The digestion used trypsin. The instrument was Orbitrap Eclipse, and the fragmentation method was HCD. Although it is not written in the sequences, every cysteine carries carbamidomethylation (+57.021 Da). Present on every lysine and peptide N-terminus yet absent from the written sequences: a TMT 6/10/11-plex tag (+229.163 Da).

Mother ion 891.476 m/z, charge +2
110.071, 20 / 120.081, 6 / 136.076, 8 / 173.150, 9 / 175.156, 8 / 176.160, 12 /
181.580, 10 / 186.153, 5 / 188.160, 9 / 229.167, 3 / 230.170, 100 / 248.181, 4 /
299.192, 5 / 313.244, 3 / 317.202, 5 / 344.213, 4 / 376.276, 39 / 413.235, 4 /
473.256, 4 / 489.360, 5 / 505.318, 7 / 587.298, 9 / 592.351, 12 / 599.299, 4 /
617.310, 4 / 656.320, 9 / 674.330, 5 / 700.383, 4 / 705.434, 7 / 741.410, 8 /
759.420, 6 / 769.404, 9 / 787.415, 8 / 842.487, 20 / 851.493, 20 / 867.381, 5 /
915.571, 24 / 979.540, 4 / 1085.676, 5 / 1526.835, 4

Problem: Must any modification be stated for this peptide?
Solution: Yes, the peptide bears phosphorylation on S1.

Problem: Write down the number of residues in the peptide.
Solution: It contains 12 residues.

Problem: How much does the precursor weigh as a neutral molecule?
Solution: Taking the proton mass 1.00728 off the m/z and then multiplying by 2 gives 1780.937 Da.

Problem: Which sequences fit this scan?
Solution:
#1 S(ph)NGEGLPLLSEK (confident, 99%)

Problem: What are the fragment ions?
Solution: 376.276 y1 | 505.318 y2 | 592.351 y3 | 705.434 y4 | 915.571 y6 | 1085.676 y8 | 867.381 b6 | 413.235 b2-H3PO4 | 599.299 b4-H3PO4 | 656.320 b5-H3PO4 | 769.404 b6-H3PO4 | 979.540 b8-H3PO4 | 842.487 parent-H3PO4++ | 230.170 intact tag

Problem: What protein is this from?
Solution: Folate transporter 2 (PF3D7_1116500, Q8IIK1), residues 21 to 32.

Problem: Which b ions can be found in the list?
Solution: b6.

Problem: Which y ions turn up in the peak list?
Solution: y1, y2, y3, y4, y6 and y8.